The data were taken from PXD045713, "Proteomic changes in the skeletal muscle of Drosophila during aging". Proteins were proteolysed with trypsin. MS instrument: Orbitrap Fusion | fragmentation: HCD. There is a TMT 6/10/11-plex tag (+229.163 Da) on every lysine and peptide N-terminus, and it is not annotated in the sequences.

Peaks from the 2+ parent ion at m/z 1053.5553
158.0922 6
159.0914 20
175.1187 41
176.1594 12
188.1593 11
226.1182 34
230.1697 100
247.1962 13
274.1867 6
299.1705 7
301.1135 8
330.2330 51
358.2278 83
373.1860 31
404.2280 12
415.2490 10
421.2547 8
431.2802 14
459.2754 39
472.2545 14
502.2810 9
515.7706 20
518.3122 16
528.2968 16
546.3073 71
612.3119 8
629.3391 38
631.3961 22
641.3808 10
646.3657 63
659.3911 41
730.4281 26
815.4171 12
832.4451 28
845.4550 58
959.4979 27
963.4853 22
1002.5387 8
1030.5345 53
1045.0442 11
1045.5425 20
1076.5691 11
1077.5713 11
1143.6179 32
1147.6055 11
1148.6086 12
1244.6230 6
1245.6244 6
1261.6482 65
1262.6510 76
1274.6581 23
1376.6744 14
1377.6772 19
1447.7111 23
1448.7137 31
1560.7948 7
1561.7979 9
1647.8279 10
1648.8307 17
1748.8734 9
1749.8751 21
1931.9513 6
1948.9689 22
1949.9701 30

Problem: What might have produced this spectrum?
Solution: QTSIADNAIMWPQFVR (confidence 0.99)

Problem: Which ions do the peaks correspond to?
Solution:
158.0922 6 y1-NH3
159.0914 20 imm(W)
175.1187 41 y1
176.1594 12 unknown
188.1593 11 unknown
226.1182 34 internal-PQ
230.1697 100 tag ion
247.1962 13 unknown
274.1867 6 y2
299.1705 7 internal-NAI
301.1135 8 internal-ADN
330.2330 51 a1
358.2278 83 b1
373.1860 31 internal-PQF
404.2280 12 y3-NH3
415.2490 10 unknown
421.2547 8 y3
431.2802 14 a2
459.2754 39 b2
472.2545 14 internal-PQFV
502.2810 9 unknown
515.7706 20 unknown
518.3122 16 a3
528.2968 16 b3-H2O
546.3073 71 b3
612.3119 8 unknown
629.3391 38 y5-NH3
631.3961 22 a4
641.3808 10 b4-H2O
646.3657 63 y5
659.3911 41 b4
730.4281 26 b5
815.4171 12 y6-NH3
832.4451 28 y6
845.4550 58 b6
959.4979 27 b7
963.4853 22 y7
1002.5387 8 a8
1030.5345 53 b8
1045.0442 11 parent-NH3^2
1045.5425 20 parent-NH3^2 isotope
1076.5691 11 y8
1077.5713 11 y8 isotope
1143.6179 32 b9
1147.6055 11 y9
1148.6086 12 y9 isotope
1244.6230 6 y10-NH3
1245.6244 6 y10-NH3 isotope
1261.6482 65 y10
1262.6510 76 y10 isotope
1274.6581 23 b10
1376.6744 14 y11
1377.6772 19 y11 isotope
1447.7111 23 y12
1448.7137 31 y12 isotope
1560.7948 7 y13
1561.7979 9 y13 isotope
1647.8279 10 y14
1648.8307 17 y14 isotope
1748.8734 9 y15
1749.8751 21 unknown
1931.9513 6 unknown
1948.9689 22 unknown
1949.9701 30 unknown

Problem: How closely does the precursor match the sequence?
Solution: The mass error is +1.4 ppm, as the calculated m/z is 1053.5538.

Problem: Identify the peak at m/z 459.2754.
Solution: m/z 459.2754 is assigned as b2, that is, the first 2 residues (QT), charge 1+.

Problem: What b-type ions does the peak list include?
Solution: b1, b2, b3, b4, b5, b6, b7, b8, b9 and b10.

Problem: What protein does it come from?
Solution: RH72958p (Dmel\CG2076, Q9VZ34), residues 103 to 118.